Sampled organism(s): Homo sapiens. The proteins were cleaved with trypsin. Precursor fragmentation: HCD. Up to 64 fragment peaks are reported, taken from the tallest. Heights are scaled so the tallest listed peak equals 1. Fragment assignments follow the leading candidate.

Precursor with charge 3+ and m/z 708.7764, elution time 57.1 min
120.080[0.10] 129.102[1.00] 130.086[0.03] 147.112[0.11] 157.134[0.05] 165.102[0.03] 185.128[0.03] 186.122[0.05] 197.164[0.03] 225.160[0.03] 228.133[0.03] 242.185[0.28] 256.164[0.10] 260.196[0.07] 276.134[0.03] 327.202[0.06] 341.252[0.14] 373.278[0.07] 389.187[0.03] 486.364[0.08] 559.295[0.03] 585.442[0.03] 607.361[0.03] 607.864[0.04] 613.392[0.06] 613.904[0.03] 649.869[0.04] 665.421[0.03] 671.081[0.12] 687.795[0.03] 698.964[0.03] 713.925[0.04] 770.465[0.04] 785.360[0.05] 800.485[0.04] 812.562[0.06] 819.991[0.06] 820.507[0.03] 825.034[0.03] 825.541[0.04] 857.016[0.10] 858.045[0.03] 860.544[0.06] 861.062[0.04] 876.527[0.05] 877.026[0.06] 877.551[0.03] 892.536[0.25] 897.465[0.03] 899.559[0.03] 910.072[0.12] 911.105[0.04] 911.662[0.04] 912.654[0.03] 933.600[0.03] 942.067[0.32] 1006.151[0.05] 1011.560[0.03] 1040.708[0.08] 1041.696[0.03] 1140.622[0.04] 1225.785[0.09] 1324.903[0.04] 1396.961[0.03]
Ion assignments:
- y1-18, 129.102
- y1-17, 130.086
- y1, 147.112
- b2-17, 225.160
- internal VAG, 228.133
- b2, 242.185
- y2, 260.196
- internal VNL, 327.202
- b3, 341.252
- y3, 373.278
- y4, 486.364
- y5, 585.442
- b12^2+, 607.361
- b12^2+ 13C, 607.864
- y11^2+, 613.392
- y19^3+, 671.081
- b15^2+, 770.465
- b8, 800.485
- y7, 812.562
- b16^2+, 819.991
- y16^2+, 857.016
- b17^2+, 876.527
- b17^2+ 13C, 877.026
- y17^2+, 892.536
- y18-64^2+, 910.072
- y18^2+, 942.067
- y11, 1225.785
Candidate: LKVAGM(ox)LAVGKEVNLVLLLK
Estimated confidence: 99%
Modified residues: oxidation on M6 | Calculated monoisotopic mass: 2123.3116 Da | Bond coverage: 13 of 19 | Observed mass: 2123.307 Da | Residues whose order the peaks leave open: G5-A8, G10-E12, N14-L15